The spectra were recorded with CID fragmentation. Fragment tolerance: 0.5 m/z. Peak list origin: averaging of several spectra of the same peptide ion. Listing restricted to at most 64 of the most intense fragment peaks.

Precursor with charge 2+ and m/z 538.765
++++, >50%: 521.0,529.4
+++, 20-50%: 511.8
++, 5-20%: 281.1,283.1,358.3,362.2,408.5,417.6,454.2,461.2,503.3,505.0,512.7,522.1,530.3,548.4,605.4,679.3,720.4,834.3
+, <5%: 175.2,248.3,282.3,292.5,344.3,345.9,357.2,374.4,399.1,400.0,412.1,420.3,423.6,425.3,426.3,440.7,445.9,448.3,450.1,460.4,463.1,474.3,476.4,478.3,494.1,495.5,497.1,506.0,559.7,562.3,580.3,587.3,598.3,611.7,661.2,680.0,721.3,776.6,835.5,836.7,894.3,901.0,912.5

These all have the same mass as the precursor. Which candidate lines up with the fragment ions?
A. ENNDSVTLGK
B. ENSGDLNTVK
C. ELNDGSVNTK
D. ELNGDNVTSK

Option C.

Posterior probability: 99%
Peak identities: 529.4 b5, 530.3 b5 13C, 362.2 y3, 834.3 y8, 605.4 y6, 454.2 b4-H2O, 720.4 y7, 461.2 y4, 548.4 y5, 248.3 y2, 598.3 b6-H2O, 474.3 y9++, 587.3 y6-H2O, 912.5 b9-H2O, 357.2 b3, 721.3 y7 13C